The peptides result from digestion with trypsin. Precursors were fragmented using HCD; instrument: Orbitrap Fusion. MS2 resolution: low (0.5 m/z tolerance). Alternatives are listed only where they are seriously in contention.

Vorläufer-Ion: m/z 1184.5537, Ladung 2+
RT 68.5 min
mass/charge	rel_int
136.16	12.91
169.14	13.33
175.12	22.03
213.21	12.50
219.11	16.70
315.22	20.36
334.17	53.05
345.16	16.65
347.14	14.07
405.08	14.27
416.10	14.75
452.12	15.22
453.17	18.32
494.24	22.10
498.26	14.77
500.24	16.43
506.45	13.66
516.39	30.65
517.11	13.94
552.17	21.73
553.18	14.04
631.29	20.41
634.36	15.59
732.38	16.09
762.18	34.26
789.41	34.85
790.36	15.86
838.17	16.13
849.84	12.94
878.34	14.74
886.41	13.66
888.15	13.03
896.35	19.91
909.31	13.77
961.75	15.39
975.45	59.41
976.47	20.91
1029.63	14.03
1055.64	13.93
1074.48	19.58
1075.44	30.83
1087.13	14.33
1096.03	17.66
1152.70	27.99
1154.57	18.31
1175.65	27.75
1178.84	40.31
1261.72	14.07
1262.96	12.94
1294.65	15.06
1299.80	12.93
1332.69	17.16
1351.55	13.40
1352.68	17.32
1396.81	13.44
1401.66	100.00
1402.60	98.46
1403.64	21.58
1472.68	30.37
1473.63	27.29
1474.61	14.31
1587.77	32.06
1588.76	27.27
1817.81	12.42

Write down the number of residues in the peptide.
Residues: 21.

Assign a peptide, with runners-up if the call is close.
  FADFATQDAPTEVWGTHFTAR 0.99

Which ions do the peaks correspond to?
175.12 (y1) | 219.11 (b2) | 334.17 (b3) | 347.14 (y3) | 453.17 (a4) | 494.24 (y4) | 552.17 (b5) | 631.29 (y5) | 732.38 (y6) | 789.41 (y7) | 790.36 (y7 M+1) | 878.34 (b8-H2O) | 896.35 (b8) | 975.45 (y8) | 976.47 (y8 M+1) | 1074.48 (y9) | 1075.44 (y19^2+) | 1175.65 (precursor-H2O^2+) | 1294.65 (b12) | 1401.66 (y12) | 1402.60 (y12 M+1) | 1472.68 (y13) | 1473.63 (y13 M+1) | 1587.77 (y14) | 1588.76 (y14 M+1)